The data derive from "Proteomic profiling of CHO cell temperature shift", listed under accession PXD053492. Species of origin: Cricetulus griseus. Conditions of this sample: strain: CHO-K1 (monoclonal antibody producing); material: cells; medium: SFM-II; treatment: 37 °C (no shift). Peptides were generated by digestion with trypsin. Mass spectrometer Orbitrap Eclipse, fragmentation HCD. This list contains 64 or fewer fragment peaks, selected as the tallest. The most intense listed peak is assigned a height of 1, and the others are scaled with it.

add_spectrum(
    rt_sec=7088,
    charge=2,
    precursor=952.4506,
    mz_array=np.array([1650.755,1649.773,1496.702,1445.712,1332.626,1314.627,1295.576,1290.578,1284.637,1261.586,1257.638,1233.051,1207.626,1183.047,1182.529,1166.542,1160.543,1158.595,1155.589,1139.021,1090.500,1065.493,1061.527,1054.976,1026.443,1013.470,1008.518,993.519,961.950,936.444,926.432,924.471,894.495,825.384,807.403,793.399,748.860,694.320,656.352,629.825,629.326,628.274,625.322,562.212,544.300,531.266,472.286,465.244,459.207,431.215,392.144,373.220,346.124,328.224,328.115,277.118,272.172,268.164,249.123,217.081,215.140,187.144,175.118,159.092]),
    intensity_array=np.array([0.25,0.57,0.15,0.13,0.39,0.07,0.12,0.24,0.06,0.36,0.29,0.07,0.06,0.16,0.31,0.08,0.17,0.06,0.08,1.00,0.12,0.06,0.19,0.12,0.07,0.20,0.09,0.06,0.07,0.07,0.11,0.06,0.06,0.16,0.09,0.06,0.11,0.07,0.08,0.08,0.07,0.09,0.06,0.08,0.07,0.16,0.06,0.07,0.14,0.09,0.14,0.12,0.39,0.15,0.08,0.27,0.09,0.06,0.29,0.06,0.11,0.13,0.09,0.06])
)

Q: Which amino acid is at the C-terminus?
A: Lysine (K).

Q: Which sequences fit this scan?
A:
#1 TEDLLATFSGFQENGFK (prob. 99%)

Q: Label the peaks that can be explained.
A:
1332.63 → y12
346.12 → b3
1261.59 → y11
1013.47 → y9
1160.54 → y10
459.21 → b4
1445.71 → y13
926.43 → y8
431.22 → a4
328.12 → b3-H2O
1314.63 → y12-H2O
465.24 → y4
625.32 → b6-H2O

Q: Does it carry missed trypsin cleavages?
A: None were missed.

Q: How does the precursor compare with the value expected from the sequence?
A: The m/z calculates to 952.4573, so the error is -7.0 ppm.